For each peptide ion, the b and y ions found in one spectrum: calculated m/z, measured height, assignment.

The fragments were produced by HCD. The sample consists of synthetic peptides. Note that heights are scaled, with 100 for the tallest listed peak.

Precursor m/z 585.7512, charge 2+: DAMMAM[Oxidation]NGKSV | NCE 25
118.0863	17	y1+
187.0713	37	b2+
205.1183	61	y2+
318.1118	98	b3+
333.2133	9	y3+
361.6787	3	y7++
390.2347	12	y4+
427.1989	17	y8++
449.1523	19	b4+
483.6957	12	b9++
492.7192	67	y9++
504.2776	18	y5+
520.1894	15	b5+
651.3130	39	y6+
667.2248	11	b6+
722.3502	100	y7+
781.2678	5	b7+
838.2892	5	b8+
853.3906	94	y8+
966.3842	14	b9+
984.4311	25	y9+
1053.4163	10	b10+

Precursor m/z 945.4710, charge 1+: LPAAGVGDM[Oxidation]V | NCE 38
211.1441	100	b2+
265.1216	77	y2+
282.1812	90	b3+
353.2183	39	b4+
380.1486	18	y3+
410.2398	61	b5+
437.1701	21	y4+
509.3082	24	b6+
536.2385	11	y5+
566.3297	5	b7+
593.2599	10	y6+
664.2971	6	y7+
681.3566	26	b8+
832.3869	7	y9+

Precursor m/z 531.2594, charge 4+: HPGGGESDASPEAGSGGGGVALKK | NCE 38
130.1021	11	y3+++
147.1128	39	y1+
230.1681	8	y4++
235.1190	93	b2+
268.1166	4	b6++
275.2078	30	y2+
279.7023	5	y5++
308.2130	7	y6++
336.7238	11	y7++
349.1619	6	b4+
365.2345	12	y8++
369.1461	7	b8++
388.2918	19	y3+
393.7452	15	y9++
406.1833	22	b5+
409.8946	50	y14+++
437.2613	10	y10++
459.3289	64	y4+
465.7720	13	y11++
501.2906	33	y12++
535.2260	31	b6+
558.3973	5	y5+
565.8118	20	y13++
614.3383	100	y14++
622.2579	13	b7+
657.8542	15	y15++
672.4403	12	y7+
729.4617	15	y8+
737.2849	76	b8+
786.4832	29	y9+
808.3220	45	b9+
873.5153	16	y10+
895.3541	15	b10+
930.5367	27	y11+
1001.5738	41	y12+
1130.6165	10	y13+

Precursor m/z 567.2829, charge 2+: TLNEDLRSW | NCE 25
205.0972	4	y1+
215.1390	34	b2+
292.1292	6	y2+
329.1819	5	b3+
421.7220	1	b7++
448.2303	8	y3+
458.2245	3	b4+
460.2170	13	y7++
465.2380	1	b8++
516.7591	5	y8++
561.3143	13	y4+
573.2515	2	b5+
676.3413	19	y5+
686.3356	1	b6+
805.3839	20	y6+
842.4366	4	b7+
919.4268	100	y7+
929.4687	3	b8+
1032.5109	2	y8+

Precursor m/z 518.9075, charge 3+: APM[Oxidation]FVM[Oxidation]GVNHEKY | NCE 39
169.0972	35	b2+
182.0812	100	y1+
288.6425	19	y4++
310.1761	61	y2+
316.1326	13	b3+
345.6639	14	y5++
395.1981	30	y6++
423.7089	9	y7++
439.2187	27	y3+
497.2266	16	y8++
546.7607	12	y9++
562.2694	34	b5+
576.2776	52	y4+
620.2950	41	y10++
690.3206	49	y5+
693.8127	3	y11++
789.3890	7	y6+
846.4105	48	y7+
993.4459	24	y8+
1092.5143	9	y9+

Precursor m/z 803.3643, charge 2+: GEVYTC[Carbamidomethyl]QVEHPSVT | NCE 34
110.0706	11	imm H
120.0655	4	y1+
187.0713	100	b2+
219.1339	6	y2+
286.1397	60	b3+
306.1660	2	y3+
403.2187	41	y4+
449.2031	5	b4+
528.7426	3	y9++
540.2776	21	y5+
550.2507	7	b5+
579.2664	2	y10++
669.3203	10	y6+
710.2814	3	b6+
768.3887	12	y7+
838.3400	3	b7+
896.4472	7	y8+
937.4084	5	b8+
1056.4779	18	y9+
1066.4509	1	b9+
1157.5255	25	y10+
1203.5099	1	b10+
1320.5889	12	y11+
1419.6573	1	y12+